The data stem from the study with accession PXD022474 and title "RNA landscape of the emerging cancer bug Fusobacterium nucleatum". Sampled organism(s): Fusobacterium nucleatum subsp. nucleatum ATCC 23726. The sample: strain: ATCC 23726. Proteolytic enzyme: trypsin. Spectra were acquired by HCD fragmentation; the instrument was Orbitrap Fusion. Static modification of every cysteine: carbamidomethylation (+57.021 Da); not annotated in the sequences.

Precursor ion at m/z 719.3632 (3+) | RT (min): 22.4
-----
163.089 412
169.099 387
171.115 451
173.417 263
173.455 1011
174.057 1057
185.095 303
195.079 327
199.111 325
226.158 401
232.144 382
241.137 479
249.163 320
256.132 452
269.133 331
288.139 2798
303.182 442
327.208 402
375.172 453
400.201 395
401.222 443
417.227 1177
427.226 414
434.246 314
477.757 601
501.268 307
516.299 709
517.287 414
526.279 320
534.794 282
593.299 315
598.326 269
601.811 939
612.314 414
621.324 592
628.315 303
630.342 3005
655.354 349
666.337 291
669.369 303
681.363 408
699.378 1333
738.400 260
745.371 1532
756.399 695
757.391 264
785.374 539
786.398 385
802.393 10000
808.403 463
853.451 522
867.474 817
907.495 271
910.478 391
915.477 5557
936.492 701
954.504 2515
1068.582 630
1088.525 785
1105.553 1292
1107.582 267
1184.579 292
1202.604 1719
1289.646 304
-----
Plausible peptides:
1) TPKKEDPASPW(+3.99)LGDNVNAGR [strong, 90%]
Modified residues: oxidation to kynurenine on W11
Mass error: +0.9 ppm
Intensity explained: 79%
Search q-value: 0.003
Precursor neutral mass: 2155.068 Da
Residues whose order the peaks leave open: T1-P2, K4-D6, P7-A8, G19-R20
Ion assignments: 169.099 = internal PA, 171.115 = a2+, 185.095 = internal SP, 199.111 = b2+, 226.158 = internal PK, 232.144 = y2+, 256.132 = internal PAS, 288.139 = internal PW(+3.99), 303.182 = y3+, 327.208 = b3+, 375.172 = internal SPW(+3.99), 400.201 = y4-NH3+, 401.222 = internal PW(+3.99)L, 417.227 = y4+, 477.757 = b9++, 516.299 = y5+, 526.279 = b10++, 593.299 = y11-NH3++, 598.326 = internal PKKED, 601.811 = y11++, 612.314 = b11-H2O++, 621.324 = b11++, 630.342 = y6+, 681.363 = b6-H2O+, 699.378 = b6+, 745.371 = y7+, 785.374 = y8-NH3+, 802.393 = y8+, 867.474 = b8+, 915.477 = y9+, 936.492 = b9-H2O+, 954.504 = b9+, 1088.525 = y10-NH3+, 1105.553 = y10+, 1202.604 = y11+, 1289.646 = y12+